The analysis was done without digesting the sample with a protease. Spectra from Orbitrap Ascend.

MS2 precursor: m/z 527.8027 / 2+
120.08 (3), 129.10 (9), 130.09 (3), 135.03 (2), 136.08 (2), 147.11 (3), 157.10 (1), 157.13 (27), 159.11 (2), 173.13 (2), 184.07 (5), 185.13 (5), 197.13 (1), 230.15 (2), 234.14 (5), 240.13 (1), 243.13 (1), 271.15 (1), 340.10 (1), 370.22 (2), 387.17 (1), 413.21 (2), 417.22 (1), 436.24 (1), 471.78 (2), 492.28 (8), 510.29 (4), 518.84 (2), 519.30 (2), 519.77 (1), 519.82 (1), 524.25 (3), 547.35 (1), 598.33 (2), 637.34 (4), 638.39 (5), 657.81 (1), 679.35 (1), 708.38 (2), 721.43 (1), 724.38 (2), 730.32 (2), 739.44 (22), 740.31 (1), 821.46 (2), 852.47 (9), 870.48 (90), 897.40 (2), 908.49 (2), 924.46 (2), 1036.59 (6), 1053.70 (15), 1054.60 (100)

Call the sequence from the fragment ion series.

Given a precursor m/z of 527.8027 and a charge of 2+, the neutral mass equals 1053.591 Da.

y ladder, read from the C-terminal end, beginning with water plus a proton (19.018):
y1 147.11: +128.09 = K
y2 234.14: +87.03 = S
y4 510.29: +276.15 = a gap, perhaps L/I + Y
y5 638.39: +128.10 = K
y6 739.44: +101.05 = T
y7 870.48: +131.04 = M
Step from the final y ion to the whole peptide (MH+): 184.12 = a gap, perhaps A + L/I

b series read N-terminus first; origin at a proton (1.007):
b2 185.13: +184.12 = a gap, perhaps A + L/I
b4 417.22: +232.09 = a gap, perhaps M + T
b6 708.38: +291.16 = a gap, perhaps K + Y
b7 821.46: +113.08 = L/I
b8 908.49: +87.03 = S
What remains between the final b ion and the whole peptide (MH+, less water)? 128.10 = K

b 708.38 plus y 510.29 differs from the neutral mass plus two protons by 163.06 = Y

Putting the steps together: <gap 184.12>MTKYLSK. This is not a full sequence. Each L may be isoleucine.

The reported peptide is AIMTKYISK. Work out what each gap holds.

AI accounts for the 184.12 gap (calc. 184.121).
Peptide mass: 1053.589 Da (calculated).

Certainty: confident, 99%
Identified fragments: y1 147.11, y2 234.14, y4 510.29, y5 638.39, y6 739.44, y6++ 370.22, y7 870.48, y8++ 492.28, b2 185.13, b4 417.22, b6 708.38, b7 821.46, b8 908.49, y1-H2O 129.10, y1-NH3 130.09, y6-H2O 721.43, y7-H2O 852.47, a2 157.13, precursor 1054.60, internal TK 230.15, internal MTKY 524.25, immonium Y 136.08